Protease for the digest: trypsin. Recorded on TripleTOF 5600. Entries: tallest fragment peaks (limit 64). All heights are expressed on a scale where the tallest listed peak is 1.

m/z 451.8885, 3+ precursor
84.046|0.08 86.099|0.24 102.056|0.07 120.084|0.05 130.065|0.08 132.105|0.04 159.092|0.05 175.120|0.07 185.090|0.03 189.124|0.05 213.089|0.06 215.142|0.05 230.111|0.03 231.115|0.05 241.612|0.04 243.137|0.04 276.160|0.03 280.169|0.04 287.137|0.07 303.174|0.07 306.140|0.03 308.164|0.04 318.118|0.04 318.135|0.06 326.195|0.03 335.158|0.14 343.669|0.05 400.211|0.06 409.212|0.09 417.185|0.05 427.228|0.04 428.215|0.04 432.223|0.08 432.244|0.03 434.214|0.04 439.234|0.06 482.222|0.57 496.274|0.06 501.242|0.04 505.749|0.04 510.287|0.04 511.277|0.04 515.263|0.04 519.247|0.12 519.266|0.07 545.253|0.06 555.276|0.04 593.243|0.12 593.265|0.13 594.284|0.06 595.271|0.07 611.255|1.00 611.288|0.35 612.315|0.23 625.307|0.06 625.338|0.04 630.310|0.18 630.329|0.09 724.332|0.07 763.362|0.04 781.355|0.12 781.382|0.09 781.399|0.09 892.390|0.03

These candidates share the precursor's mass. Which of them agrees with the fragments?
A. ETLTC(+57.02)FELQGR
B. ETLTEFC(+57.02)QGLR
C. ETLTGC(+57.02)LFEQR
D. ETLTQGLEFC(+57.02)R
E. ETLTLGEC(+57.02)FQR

Select D (ETLTQGLEFC(+57.02)R).

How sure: very strong
Assigned peaks: y1 +R = 175.120, y3 +FC(+57.02) = 482.222, y3^2 = 241.612, y4 +E = 611.255, y5 +L = 724.332, y6 +G = 781.355, y8^2 +TQ = 505.749, b6 = 630.310, y2-NH3 = 318.118, y4-H2O = 593.243, y6-H2O = 763.362, y7-NH3 = 892.390, b2-H2O = 213.089, b5-H2O = 555.276, a1 = 102.056, internal-TQG = 287.137, internal-QGLE = 428.215